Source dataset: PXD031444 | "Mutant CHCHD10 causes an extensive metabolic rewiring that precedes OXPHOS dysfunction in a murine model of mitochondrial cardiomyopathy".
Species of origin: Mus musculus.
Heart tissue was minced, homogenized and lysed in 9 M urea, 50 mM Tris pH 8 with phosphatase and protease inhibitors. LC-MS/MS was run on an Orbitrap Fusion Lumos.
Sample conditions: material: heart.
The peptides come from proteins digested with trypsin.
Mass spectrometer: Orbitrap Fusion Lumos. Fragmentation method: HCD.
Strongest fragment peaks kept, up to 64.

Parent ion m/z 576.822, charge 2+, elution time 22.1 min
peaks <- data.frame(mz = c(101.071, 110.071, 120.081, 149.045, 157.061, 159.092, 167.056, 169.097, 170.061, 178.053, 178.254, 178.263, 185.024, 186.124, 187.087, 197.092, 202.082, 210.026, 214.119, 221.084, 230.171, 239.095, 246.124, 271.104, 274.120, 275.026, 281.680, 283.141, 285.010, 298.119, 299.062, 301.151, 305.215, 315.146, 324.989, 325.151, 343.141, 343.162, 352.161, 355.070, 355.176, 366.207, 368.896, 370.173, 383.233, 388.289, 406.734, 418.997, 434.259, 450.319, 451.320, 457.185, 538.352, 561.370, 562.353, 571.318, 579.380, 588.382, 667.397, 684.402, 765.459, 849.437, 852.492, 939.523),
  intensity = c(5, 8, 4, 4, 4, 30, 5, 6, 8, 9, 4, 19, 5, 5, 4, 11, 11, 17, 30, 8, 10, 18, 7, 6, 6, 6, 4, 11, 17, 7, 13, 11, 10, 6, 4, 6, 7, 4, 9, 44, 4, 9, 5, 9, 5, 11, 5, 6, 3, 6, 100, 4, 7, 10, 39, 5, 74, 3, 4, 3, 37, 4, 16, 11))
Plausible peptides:
1. VNSSWQK(tmtpro) (99%)
Elemental formula: C45[13C]7H82N12[15N]2O15
Share of listed intensity explained: 56%
Bond coverage: 5 of 6
Taxon: Mus musculus
Observed mass: 1151.629 Da
Order taken from the database: V1-N2
Identified fragments: 101.071 is immonium Q; 159.092 is immonium W; 186.124 is a2+; 197.092 is b2-NH3+; 202.082 is int(NS); 214.119 is b2+; 246.124 is int(SW-CO); 274.120 is int(SW); 283.141 is b3-H2O+; 301.151 is b3+; 305.215 is tag ion; 315.146 is int(WQ); 370.173 is b4-H2O+; 451.320 is y1+; 561.370 is y2-H2O+; 562.353 is y2-NH3+; 579.380 is y2+; 765.459 is y3+; 852.492 is y4+; 939.523 is y5+